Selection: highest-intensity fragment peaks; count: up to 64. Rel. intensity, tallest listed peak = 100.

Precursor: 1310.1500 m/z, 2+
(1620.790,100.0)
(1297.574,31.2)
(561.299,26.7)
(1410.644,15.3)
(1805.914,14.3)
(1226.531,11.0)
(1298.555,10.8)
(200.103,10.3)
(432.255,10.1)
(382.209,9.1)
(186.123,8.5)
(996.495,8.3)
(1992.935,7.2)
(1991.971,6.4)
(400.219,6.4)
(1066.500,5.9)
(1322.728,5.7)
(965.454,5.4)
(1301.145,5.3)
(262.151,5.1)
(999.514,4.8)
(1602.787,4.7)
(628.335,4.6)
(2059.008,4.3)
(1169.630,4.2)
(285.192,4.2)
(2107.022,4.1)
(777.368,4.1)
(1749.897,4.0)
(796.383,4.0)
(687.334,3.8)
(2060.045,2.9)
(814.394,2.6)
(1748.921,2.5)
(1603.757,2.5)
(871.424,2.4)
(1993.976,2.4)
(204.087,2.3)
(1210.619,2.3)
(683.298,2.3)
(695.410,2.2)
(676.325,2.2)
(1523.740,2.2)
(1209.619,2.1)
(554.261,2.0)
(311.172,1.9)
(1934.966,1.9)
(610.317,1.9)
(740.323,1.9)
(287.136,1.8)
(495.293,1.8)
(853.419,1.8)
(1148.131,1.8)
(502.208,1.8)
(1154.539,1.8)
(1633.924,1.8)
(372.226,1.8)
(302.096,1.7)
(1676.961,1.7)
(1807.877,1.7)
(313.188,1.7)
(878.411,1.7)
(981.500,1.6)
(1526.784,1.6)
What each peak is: 186.123 [int GK], 200.103 [b3], 262.151 [y2], 285.192 [a4], 302.096 [int DGE], 313.188 [b4], 372.226 [a5], 382.209 [b5-H2O], 400.219 [b5], 432.255 [y4], 495.293 [b6-H2O], 561.299 [y5], 610.317 [b7-H2O], 628.335 [b7], 676.325 [y6], 777.368 [y7], 796.383 [b9-H2O], 814.394 [b9], 853.419 [b10-H2O], 871.424 [b10], 878.411 [y8], 965.454 [y9], 981.500 [b11-H2O], 996.495 [y19(2+)], 999.514 [b11], 1066.500 [y10], 1210.619 [y23(2+)], 1226.531 [y11], 1297.574 [y12], 1301.145 [p-H2O(2+)], 1322.728 [b14], 1410.644 [y13], 1523.740 [y14], 1602.787 [y15-H2O], 1603.757 [y15-NH3], 1620.790 [y15], 1805.914 [y17], 1934.966 [y18], 1991.971 [y19], 2059.008 [b21], 2107.022 [y20]
Peptide call: GAALSLDGEGKPIIAC(cam)TSTTDEGISR
Confidence: very high, 99%
Modified residues: carbamidomethylation on C16; Precursor error: -0.1 ppm; Source protein: Acetyl-CoA hydrolase (DPMN_118906, A0A9D4JRH9); Residues: 377-402; Taxon: Dreissena polymorpha; Measured neutral mass: 2618.285 Da; Residues the ladder does not order: G1-A3, G23-I24, S25-R26

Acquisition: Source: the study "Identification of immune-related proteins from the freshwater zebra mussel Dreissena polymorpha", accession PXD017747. The material is from Dreissena polymorpha. Enzymatic digestion was performed using trypsin. The instrument used was Q Exactive HF.